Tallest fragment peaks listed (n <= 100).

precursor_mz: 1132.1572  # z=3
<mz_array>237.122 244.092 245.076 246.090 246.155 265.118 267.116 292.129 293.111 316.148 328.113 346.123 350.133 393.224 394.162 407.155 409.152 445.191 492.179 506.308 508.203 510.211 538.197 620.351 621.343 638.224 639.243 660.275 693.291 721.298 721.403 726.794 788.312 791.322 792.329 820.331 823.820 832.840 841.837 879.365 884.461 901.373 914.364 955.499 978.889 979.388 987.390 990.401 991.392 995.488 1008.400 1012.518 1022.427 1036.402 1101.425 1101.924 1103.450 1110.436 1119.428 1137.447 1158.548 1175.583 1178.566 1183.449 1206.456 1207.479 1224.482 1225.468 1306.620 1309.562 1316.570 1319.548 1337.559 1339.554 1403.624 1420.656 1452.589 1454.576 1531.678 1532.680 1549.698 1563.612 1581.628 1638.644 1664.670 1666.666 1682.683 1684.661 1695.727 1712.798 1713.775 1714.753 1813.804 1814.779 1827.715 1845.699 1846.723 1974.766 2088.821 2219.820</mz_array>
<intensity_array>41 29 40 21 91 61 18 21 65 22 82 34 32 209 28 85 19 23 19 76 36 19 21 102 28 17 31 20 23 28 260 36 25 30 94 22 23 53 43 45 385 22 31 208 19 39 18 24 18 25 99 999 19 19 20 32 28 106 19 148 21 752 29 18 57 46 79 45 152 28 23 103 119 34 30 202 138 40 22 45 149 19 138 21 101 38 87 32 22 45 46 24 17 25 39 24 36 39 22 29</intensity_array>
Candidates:
1) DAYSFHASEESLDETYENMYGAYTNIFAR, 0.99
Modifications: none | Formula: C150H208N36O53S | Theoretical neutral mass: 3393.4408 Da | Protein: Proline--tRNA ligase (proS, A0ABN3Z888)
Annotated peaks:
ion	m/z
y2	246.155
y3	393.224
y4	506.308
y5	620.351
y6	721.403
y7	884.461
y8	955.499
y9	1012.518
y10	1175.583
y11	1306.620
y12	1420.656
y13	1549.698
y14	1712.798
y15	1813.804
b3	350.133
b6	721.298
b7	792.329
b8	879.365
b9	1008.400
b10	1137.447
b11	1224.482
b12	1337.559
b13	1452.589
b13++	726.794
b14	1581.628
b14++	791.322
b15	1682.683
b15++	841.837
b17	1974.766
b18	2088.821
b19++	1110.436
y9-NH3	995.488
y10-NH3	1158.548
y12-NH3	1403.624
y13-H2O	1531.678
y13-NH3	1532.680
y14-NH3	1695.727
b9-H2O	990.401
b10-H2O	1119.428
b11-H2O	1206.456
b12-H2O	1319.548
b12-H2O++	660.275
b14-H2O	1563.612
b15-H2O	1664.670
b15-H2O++	832.840
b16-H2O	1827.715
b16-H2O++	914.364
b17-H2O++	978.889
b18-NH3++	1036.402
b19-H2O++	1101.425
b19-NH3++	1101.924
b20-NH3++	1183.449
a12	1309.562
int. TY-CO	237.122
int. EN	244.092
int. DE	245.076
int. NM	246.090
int. TY	265.118
int. YGA	292.129
int. YE	293.111
int. SLD	316.148
int. SEE-H2O	328.113
int. SEE	346.123
int. ETY	394.162
int. YEN	407.155
int. NMY	409.152
int. ESLD	445.191
int. TYEN	508.203
int. YENM	538.197
b17-H2O++ M+1	979.388

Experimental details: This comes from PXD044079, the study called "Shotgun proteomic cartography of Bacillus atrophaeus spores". Sample from Bacillus atrophaeus ATCC 9372. Conditions of this sample: strain: ATCC 9372; material: spores; extract: SDS-PAGE single band, trypsin digest. Proteolysis: trypsin. Acquired on Q Exactive HF.